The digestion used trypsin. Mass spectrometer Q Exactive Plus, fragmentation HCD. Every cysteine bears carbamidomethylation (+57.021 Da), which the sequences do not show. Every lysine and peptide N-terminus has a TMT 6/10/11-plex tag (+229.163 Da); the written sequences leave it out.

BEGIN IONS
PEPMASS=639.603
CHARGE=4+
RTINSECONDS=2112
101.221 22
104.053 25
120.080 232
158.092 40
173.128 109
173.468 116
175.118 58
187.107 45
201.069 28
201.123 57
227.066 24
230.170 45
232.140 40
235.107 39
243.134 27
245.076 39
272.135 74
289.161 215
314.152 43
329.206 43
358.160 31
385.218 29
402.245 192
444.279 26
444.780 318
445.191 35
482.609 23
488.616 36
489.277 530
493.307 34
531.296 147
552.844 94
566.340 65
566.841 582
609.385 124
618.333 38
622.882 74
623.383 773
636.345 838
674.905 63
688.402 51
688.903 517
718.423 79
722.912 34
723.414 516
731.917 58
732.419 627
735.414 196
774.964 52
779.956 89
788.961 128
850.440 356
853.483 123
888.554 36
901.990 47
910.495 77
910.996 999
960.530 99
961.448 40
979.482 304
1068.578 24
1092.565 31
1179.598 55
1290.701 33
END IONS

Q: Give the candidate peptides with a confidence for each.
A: SVDKPFLMSIEDVFSIGGR [almost certain]

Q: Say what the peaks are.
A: imm(M) = 104.053 | imm(F) = 120.080 | y1-NH3 = 158.092 | SI-CO internal = 173.128 | y1 = 175.118 | SI internal = 201.123 | ED-H2O internal = 227.066 | cleaved tag = 230.170 | y2 = 232.140 | FS internal = 235.107 | IE internal = 243.134 | ED internal = 245.076 | y3-NH3 = 272.135 | y3 = 289.161 | IED internal = 358.160 | y4-NH3 = 385.218 | y4 = 402.245 | b4++ = 444.780 | SIED internal = 445.191 | y5 = 489.277 | b5++ = 493.307 | b3 = 531.296 | b6++ = 566.841 | y6-H2O = 618.333 | b7++ = 623.383 | y6 = 636.345 | b8++ = 688.903 | b9-H2O++ = 723.414 | b9++ = 732.419 | y7 = 735.414 | b10-H2O++ = 779.956 | b10++ = 788.961 | y8 = 850.440 | b11++ = 853.483 | b4 = 888.554 | b12-H2O++ = 901.990 | b12++ = 910.996 | b13++ = 960.530 | y9 = 979.482 | b15-H2O++ = 1068.578 | y10 = 1092.565 | y11 = 1179.598

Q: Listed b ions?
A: b3, b4, b5, b6, b7, b8, b9, b10, b11, b12 and b13.

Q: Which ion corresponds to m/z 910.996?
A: Peak m/z 910.996 -> b12++: the first 12 residues (SVDKPFLMSIED), charge 2+.

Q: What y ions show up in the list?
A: y1, y2, y3, y4, y5, y6, y7, y8, y9, y10 and y11.

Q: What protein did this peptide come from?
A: Elongation factor Tu (CTHT_0065730, G0SGB5, Chaetomium thermophilum), residues 250 to 268.